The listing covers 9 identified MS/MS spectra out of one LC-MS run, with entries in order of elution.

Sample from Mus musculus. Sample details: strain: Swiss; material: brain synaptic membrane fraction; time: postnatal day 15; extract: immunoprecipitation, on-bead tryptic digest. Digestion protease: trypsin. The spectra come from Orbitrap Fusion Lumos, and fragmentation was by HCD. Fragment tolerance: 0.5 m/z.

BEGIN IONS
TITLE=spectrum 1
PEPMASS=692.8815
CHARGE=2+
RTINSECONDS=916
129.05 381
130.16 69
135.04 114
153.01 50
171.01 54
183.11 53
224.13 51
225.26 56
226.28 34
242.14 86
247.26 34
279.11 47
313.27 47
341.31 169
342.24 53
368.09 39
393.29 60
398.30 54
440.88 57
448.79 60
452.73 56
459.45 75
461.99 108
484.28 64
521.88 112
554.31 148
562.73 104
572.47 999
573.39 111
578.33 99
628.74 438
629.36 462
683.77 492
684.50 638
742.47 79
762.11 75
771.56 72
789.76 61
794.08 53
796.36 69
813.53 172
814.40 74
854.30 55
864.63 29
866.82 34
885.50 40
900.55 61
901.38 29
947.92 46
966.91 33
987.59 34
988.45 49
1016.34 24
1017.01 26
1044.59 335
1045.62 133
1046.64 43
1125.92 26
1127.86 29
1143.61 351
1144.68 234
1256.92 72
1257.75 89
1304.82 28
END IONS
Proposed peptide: KLVGSEQAPGRDK - 0.99
Formula: C58H101N19O20
Monoisotopic mass: 1383.7470 Da
Matched intensity: 57%
Backbone bonds with an ion: 8 of 12
Order not shown by the fragments: P9-K13
Peak labels: 572.47 [y5 or y11^2] | 683.77 [precursor-H2O^2] | 628.74 [y12^2] | 129.05 [y1-H2O] | 1143.61 [y11] | 1044.59 [y10] | 1144.68 [y11 M+1] | 813.53 [b8] | 341.31 [b3] | 554.31 [y5-H2O] | 1045.62 [y10 M+1] | 242.14 [b2] | 742.47 [b7] | 814.40 [b8 M+1] | 771.56 [y7] | 900.55 [y8] | 225.26 [b2-NH3] | 398.30 [b4] | 224.13 [b2-H2O] | 313.27 [a3] | 987.59 [y9] | 901.38 [y8 M+1]

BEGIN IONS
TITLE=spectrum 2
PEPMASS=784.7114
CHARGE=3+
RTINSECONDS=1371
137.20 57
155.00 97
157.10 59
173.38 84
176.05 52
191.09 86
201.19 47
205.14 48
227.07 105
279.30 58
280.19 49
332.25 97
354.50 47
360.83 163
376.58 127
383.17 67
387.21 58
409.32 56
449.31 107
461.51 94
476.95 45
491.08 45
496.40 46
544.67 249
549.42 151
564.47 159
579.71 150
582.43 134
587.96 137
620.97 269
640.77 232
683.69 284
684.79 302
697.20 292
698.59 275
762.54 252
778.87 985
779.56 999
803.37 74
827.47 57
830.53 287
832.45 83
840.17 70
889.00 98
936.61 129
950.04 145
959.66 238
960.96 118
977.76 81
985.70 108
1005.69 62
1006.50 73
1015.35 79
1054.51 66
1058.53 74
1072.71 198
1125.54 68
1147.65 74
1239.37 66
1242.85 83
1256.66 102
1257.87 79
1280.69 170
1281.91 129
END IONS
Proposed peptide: RSAAYNGPPASPSHETGAFAHAR - 0.99
Formula: C101H150N34O32
Monoisotopic mass: 2351.1155 Da
Matched intensity: 34%
Backbone bonds with an ion: 10 of 22
Order not shown by the fragments: R1-Y5, P9-A10, P12-S13, T16-F19, A20-R23
Peak labels: 778.87 [precursor-H2O^3] | 684.79 [y13^2] | 830.53 [y8] | 959.66 [y9] | 640.77 [y12^2] | 1072.71 [b11] | 1280.69 [y12] | 360.83 [b7^2] | 549.42 [b5] | 950.04 [b19^2] | 985.70 [b10 or b20^2] | 1256.66 [b13] | 332.25 [b6^2] | 409.32 [b8^2]

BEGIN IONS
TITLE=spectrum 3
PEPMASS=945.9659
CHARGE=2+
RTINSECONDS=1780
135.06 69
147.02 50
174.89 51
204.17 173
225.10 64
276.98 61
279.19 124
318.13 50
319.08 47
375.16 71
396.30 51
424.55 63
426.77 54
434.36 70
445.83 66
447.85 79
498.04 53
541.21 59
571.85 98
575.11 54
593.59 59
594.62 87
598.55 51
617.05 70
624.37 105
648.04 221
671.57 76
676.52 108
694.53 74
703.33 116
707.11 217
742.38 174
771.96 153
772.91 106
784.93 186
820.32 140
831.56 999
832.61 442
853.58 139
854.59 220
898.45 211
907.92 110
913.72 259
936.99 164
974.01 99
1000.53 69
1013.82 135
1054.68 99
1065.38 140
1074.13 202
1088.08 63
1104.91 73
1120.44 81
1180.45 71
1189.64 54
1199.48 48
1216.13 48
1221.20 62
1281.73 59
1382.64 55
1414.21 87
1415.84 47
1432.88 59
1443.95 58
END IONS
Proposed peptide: AEMKDTGIQVDRDLDGK - 0.90
Formula: C77H131N23O30S
Monoisotopic mass: 1889.9153 Da
Matched intensity: 9%
Backbone bonds with an ion: 5 of 16
Order not shown by the fragments: A1-D5, G7-D11, R12-D15
Peak labels: 204.17 [y2] | 936.99 [precursor-H2O^2] | 703.33 [y6] | 676.52 [b6] | 575.11 [b5] | 147.02 [y1]

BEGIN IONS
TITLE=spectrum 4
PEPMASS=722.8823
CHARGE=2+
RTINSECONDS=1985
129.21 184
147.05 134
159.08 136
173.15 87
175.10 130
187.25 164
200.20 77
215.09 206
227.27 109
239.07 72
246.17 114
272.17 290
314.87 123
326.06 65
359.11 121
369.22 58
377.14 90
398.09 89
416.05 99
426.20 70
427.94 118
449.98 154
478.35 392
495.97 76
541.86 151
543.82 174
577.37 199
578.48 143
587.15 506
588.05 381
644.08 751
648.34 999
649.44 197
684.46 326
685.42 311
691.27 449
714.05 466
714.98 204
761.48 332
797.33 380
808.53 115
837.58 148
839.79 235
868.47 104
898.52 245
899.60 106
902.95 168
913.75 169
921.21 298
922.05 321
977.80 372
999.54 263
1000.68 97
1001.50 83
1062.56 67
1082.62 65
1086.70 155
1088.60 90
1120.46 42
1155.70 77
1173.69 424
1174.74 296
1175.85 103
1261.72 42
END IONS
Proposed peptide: SAISSTHIAVTMAR - 0.99
Formula: C60H105N19O20S
Monoisotopic mass: 1443.7504 Da
Matched intensity: 56%
Backbone bonds with an ion: 12 of 13
Order not shown by the fragments: S1-A2
Peak labels: 648.34 [y6] | 644.08 [y12^2] | 587.15 [y11^2] | 714.05 [precursor-H2O^2] | 1173.69 [y11] | 478.35 [y4] | 797.33 [b8] | 761.48 [y7] | 684.46 [b7] | 1174.74 [y11 M+1] | 272.17 [b3] | 999.54 [y9] | 898.52 [y8] | 577.37 [y5] | 649.44 [y6 M+1] | 543.82 [y10^2] | 1086.70 [y10] | 449.98 [y8^2] | 159.08 [b2] | 175.10 [y1] | 246.17 [y2] | 899.60 [y8 M+1] | 868.47 [b9] | 1000.68 [y9 M+1] | 377.14 [y3] | 1155.70 [y11-H2O]

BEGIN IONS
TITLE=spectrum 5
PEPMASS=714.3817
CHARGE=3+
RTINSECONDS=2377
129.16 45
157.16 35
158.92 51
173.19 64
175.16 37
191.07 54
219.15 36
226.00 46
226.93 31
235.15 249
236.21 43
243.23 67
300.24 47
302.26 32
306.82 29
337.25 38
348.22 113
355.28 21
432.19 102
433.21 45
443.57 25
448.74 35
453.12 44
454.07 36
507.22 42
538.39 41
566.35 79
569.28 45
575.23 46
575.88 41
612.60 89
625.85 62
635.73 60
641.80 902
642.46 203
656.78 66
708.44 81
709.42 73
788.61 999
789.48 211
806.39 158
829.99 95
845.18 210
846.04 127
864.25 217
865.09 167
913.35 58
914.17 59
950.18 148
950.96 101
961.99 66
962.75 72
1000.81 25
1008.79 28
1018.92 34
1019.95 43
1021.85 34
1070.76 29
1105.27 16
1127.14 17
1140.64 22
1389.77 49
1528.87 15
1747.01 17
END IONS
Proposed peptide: SMPHLPGTPRPASSLPPGSVR - 0.90
Formula: C93H153N29O27S
Monoisotopic mass: 2140.1211 Da
Matched intensity: 42%
Backbone bonds with an ion: 5 of 20
Order not shown by the fragments: S1-M2, P3-H4, P6-L15, P16-V20
Peak labels: 788.61 [y16^2] | 641.80 [y19^3] | 845.18 [y17^2] | 612.60 [y12^2 or y6] | 566.35 [b5] | 961.99 [y19^2] | 191.07 [a2] | 453.12 [b4] | 175.16 [y1] | 219.15 [b2] | 157.16 [y1-H2O] | 306.82 [y6^2]

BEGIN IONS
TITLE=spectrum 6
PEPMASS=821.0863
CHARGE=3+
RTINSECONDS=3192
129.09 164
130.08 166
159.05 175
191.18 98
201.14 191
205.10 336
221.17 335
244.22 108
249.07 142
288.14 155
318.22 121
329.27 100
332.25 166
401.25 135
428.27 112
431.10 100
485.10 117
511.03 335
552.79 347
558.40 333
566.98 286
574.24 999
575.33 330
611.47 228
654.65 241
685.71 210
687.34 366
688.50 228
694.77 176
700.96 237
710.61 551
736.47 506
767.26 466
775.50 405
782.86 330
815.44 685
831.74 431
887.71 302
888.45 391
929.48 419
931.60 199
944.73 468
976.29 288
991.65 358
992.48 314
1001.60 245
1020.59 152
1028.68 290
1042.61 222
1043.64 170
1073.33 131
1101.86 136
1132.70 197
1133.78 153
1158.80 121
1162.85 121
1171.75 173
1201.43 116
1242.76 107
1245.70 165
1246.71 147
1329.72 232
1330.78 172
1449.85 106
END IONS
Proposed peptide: RMAGMKESQISAEIELLPTNDK - 0.90
Formula: C103H177N29O36S2
Monoisotopic mass: 2460.2352 Da
Matched intensity: 44%
Backbone bonds with an ion: 9 of 21
Order not shown by the fragments: R1-M2, A3-I10, P18-K22
Peak labels: 574.24 [y5] | 815.44 [precursor-H2O^3] | 710.61 [b13^2] | 944.73 [b17^2] | 767.26 [b14^2] | 831.74 [b15^2] | 929.48 [y8] | 687.34 [y6] | 575.33 [y5 M+1] | 887.71 [b16^2] | 566.98 [b10^2] | 1329.72 [y12] | 1042.61 [y9] | 1132.70 [b10] | 1171.75 [y10] | 1330.78 [y12 M+1] | 130.08 [y1-NH3] | 129.09 [a1 or y1-H2O] | 288.14 [b2] | 1133.78 [b10 M+1] | 1242.76 [y11] | 431.10 [b12^3]

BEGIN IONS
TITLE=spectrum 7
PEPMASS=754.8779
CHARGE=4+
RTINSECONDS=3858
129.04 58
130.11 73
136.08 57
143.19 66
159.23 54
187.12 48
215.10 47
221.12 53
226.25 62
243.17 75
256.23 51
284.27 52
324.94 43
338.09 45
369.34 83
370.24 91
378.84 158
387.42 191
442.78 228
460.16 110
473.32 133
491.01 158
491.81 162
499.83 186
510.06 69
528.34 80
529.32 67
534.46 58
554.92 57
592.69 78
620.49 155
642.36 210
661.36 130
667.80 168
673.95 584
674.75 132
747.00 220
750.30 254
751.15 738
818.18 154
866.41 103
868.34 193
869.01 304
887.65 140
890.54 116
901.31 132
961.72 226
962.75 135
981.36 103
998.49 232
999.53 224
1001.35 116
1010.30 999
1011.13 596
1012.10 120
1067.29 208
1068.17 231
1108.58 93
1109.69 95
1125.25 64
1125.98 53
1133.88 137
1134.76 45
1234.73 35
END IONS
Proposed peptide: ERELNNQNPWTFEHIATANMFGIRK - 0.99
Formula: C133H202N40O39S
Monoisotopic mass: 3015.4774 Da
Matched intensity: 44%
Backbone bonds with an ion: 11 of 24
Order not shown by the fragments: E1-L4, W10-T11, F12-I15, A16-N19, G22-K25
Peak labels: 1010.30 [y17^2] | 673.95 [y17^3] | 998.49 [b8] | 442.78 [b7^2] | 961.72 [y16^2] | 642.36 [b5] | 1067.29 [y18^2] | 868.34 [y15^2 or y22^3] | 499.83 [b8^2] | 378.84 [b6^2] | 620.49 [y5] | 818.18 [y14^2] | 1133.88 [b19^2] | 473.32 [y4] | 866.41 [b7-H2O] | 981.36 [b8-NH3 or b16-H2O^2] | 1108.58 [y10] | 528.34 [b4] | 130.11 [y1-NH3] | 129.04 [y1-H2O] | 554.92 [y10^2] | 159.23 [imm W]

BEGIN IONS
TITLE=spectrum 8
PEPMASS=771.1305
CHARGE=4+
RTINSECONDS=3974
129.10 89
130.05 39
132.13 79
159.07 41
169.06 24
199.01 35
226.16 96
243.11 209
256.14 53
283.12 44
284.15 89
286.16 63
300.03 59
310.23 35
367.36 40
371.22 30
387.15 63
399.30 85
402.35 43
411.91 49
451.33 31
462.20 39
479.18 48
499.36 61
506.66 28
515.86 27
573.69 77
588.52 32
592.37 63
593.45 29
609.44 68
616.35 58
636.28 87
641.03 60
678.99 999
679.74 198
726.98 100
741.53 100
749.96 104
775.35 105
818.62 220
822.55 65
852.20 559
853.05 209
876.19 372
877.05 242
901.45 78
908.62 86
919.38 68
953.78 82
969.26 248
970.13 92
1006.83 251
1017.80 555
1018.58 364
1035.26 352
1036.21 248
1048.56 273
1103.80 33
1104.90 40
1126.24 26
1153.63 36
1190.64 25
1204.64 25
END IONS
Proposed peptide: KNPFEESSEPWDSSMNLFSKPIEVRK - 0.90
Formula: C137H209N35O44S
Monoisotopic mass: 3080.4913 Da
Matched intensity: 45%
Backbone bonds with an ion: 10 of 25
Order not shown by the fragments: K1-N2, P3-E5, E6-S8, S13-L17, F18-K20, P21-E23, V24-K26
Peak labels: 678.99 [y17^3] | 1017.80 [y17^2] | 876.19 [y15^2] | 1048.56 [b9] | 969.26 [y16^2] | 818.62 [y14^2] | 243.11 [b2] | 775.35 [y13^2 or b20-H2O^3] | 741.53 [y6] | 226.16 [b2-NH3] | 129.10 [y1-H2O] | 901.45 [b8-H2O] | 919.38 [b8] | 286.16 [y2-NH3] | 616.35 [b5] | 402.35 [y3] | 159.07 [imm W] | 1103.80 [y9]

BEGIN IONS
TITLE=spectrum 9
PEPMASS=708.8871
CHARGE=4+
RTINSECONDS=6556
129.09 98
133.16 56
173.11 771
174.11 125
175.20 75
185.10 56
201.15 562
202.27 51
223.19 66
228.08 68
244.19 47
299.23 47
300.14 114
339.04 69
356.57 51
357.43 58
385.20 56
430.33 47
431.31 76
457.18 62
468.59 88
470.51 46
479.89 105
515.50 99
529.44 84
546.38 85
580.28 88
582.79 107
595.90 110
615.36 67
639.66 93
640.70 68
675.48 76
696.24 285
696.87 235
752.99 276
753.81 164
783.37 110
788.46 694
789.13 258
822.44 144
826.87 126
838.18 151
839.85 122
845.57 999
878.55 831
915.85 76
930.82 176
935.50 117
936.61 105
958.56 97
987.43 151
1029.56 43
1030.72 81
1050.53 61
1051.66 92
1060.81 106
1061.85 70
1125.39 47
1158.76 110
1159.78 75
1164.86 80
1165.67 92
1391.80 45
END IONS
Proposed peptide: SLVGLDKFLGQVAINLNDIFEDKQR - 0.99
Formula: C127H206N34O39
Monoisotopic mass: 2831.5181 Da
Matched intensity: 62%
Backbone bonds with an ion: 19 of 24
Order not shown by the fragments: G4-L5, D6-K7, N15-L16, K23-R25
Peak labels: 845.57 [y22^3] | 878.55 [y23^3] | 173.11 [a2] | 788.46 [y13^2] | 201.15 [b2] | 752.99 [y12^2] | 930.82 [y16^2] | 838.18 [y14^2] | 987.43 [y17^2] | 822.44 [y6] | 935.50 [y7] | 300.14 [b3] | 1158.76 [b11] | 582.79 [y9^2] | 1060.81 [y18^2] | 1051.66 [y18-H2O^2] | 546.38 [y4] | 1030.72 [b10] | 675.48 [y5] | 915.85 [y24^3] | 431.31 [y3] | 1159.78 [b11 M+1] | 1050.53 [y8] | 470.51 [b5] | 1391.80 [y11]